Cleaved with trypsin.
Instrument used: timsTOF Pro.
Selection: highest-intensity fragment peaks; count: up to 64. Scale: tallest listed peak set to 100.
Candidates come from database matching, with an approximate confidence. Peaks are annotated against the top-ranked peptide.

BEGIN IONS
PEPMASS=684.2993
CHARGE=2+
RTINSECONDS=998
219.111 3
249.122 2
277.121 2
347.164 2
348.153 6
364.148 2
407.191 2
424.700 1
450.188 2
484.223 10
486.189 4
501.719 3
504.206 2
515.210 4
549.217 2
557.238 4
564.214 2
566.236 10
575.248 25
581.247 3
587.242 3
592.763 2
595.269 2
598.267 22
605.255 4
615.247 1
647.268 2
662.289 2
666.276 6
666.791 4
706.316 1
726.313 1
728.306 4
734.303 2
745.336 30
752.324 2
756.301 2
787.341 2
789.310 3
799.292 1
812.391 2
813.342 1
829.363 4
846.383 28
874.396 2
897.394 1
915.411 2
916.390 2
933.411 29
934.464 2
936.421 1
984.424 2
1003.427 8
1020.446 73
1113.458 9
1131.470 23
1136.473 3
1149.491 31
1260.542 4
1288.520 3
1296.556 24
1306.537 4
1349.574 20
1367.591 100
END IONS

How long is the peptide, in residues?
Length: 12 residues.

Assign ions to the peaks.
347.164 -> y3+, 484.223 -> y4+, 598.267 -> y5+, 745.336 -> y6+, 846.383 -> y7+, 933.411 -> y8+, 1020.446 -> y9+, 1149.491 -> y10+, 575.248 -> y10++, 1296.556 -> y11+, 219.111 -> b2+, 348.153 -> b3+, 1136.473 -> b10+, 581.247 -> y5-NH3+, 728.306 -> y6-NH3+, 829.363 -> y7-NH3+, 915.411 -> y8-H2O+, 916.390 -> y8-NH3+, 501.719 -> y9-H2O++, 1131.470 -> y10-H2O+, 566.236 -> y10-H2O++, 504.206 -> b5-H2O+, 605.255 -> b6-H2O+, 752.324 -> b7-H2O+, 1003.427 -> b9-H2O+, 1367.591 -> precursor+, 249.122 -> int(TF), 364.148 -> int(FES)

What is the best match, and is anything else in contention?
AFESSTFNHDGR
Match confidence: 99%
Next best: nothing close

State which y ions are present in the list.
y3, y4, y5, y6, y7, y8, y9, y10 and y11.

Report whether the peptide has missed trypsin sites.
No, none.

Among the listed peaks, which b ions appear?
b2, b3 and b10.